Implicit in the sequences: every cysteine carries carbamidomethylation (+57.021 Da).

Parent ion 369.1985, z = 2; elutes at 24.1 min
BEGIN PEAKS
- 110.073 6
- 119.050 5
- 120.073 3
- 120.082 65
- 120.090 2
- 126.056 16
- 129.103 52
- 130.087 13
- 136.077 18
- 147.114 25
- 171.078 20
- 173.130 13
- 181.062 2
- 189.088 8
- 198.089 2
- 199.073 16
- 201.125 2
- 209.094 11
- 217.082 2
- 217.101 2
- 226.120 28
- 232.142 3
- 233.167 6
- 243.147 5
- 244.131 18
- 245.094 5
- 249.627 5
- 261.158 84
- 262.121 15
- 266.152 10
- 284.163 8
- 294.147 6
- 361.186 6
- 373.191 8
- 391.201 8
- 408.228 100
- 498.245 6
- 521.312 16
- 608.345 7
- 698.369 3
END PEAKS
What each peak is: 120.08 (imm(F)), 129.10 (y1-H2O), 130.09 (y1-NH3), 147.11 (y1), 173.13 (int SI-CO), 189.09 (a2), 199.07 (b2-H2O), 201.13 (int SI), 217.08 (b2), 243.15 (y2-H2O), 244.13 (y2-NH3), 261.16 (y2), 262.12 (int FN), 391.20 (y3-NH3), 408.23 (y3), 521.31 (y4), 608.35 (y5)
Top hit: ESIFNK
Estimated confidence: confident
Molecular formula: C33H52N8O11
Precursor mass error: +9.3 ppm
Explained intensity: 71%
Order not shown by the fragments: none

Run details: The sample was obtained from Homo sapiens. Fragmentation = HCD.